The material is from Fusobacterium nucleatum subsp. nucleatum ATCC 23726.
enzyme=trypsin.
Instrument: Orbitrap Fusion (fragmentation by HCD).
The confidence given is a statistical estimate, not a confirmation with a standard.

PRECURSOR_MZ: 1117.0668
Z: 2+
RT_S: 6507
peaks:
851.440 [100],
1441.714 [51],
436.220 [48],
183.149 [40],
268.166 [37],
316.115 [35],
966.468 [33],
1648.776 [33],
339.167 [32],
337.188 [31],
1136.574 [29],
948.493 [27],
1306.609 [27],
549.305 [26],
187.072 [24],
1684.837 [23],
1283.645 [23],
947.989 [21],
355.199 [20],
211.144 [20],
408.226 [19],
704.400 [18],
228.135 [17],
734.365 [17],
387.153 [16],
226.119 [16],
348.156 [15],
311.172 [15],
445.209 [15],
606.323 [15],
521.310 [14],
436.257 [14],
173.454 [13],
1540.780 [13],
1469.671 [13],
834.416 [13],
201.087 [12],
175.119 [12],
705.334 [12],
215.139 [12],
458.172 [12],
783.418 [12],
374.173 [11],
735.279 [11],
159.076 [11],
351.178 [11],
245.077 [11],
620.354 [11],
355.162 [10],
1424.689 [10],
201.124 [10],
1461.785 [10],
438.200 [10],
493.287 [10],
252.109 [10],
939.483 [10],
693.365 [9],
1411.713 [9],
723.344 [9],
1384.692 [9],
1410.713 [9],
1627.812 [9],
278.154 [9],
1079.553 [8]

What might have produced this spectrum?
[-17.0265]-QNLPLGSVGTFGIDGTFRQDK
Assignment confidence: almost certain
Other contenders: -

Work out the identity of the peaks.
| m/z | ion |
|---|---|
| 851.440 | y7 |
| 966.468 | y8 |
| 1079.553 | y9 |
| 1136.574 | y10 |
| 1283.645 | y11 |
| 1384.692 | y12 |
| 1441.714 | y13 |
| 1627.812 | y15 |
| 1684.837 | y16 |
| 947.989 | y18++ |
| 339.167 | b3 |
| 436.220 | b4 |
| 549.305 | b5 |
| 606.323 | b6 |
| 693.365 | b7 |
| 1540.780 | b16 |
| 834.416 | y7-NH3 |
| 1424.689 | y13-NH3 |
| 939.483 | y18-NH3++ |
| 311.172 | a3 |
| 408.226 | a4 |
| 521.310 | a5 |
| 159.076 | int GT |
| 183.149 | int LP-CO |
| 211.144 | int LP |
| 228.135 | int NL |
| 268.166 | int PLG |
| 355.199 | int PLGS |
| 948.493 | y18++ 13C |